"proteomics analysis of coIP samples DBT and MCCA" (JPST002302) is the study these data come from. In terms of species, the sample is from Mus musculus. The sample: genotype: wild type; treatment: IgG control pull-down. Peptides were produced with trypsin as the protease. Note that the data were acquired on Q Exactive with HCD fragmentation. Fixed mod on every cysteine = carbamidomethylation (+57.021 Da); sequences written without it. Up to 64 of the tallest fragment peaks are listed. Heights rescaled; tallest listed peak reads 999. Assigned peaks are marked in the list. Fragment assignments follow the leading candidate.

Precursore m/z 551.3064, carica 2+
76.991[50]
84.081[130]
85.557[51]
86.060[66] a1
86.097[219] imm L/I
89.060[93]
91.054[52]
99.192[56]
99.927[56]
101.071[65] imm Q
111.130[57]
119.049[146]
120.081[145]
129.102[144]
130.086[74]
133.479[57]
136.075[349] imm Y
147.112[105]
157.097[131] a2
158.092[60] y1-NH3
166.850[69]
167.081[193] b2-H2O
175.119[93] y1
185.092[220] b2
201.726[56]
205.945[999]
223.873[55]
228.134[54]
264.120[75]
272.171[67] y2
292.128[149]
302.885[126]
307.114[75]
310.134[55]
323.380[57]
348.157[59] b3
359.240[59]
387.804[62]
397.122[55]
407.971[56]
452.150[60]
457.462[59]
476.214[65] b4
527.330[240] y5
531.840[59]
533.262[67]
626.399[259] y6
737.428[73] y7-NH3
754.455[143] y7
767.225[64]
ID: (ac)-AAYQVAALPR
Probability: 85%
Elemental formula: C50H80N14O14 | Monoisotopic mass: 1100.5978 Da | Share of listed intensity explained: 39% | Backbone bonds with an ion: 6 of 9 | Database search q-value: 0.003 | Organism: Mus musculus | Order not shown by the fragments: A1-A2, A6-L8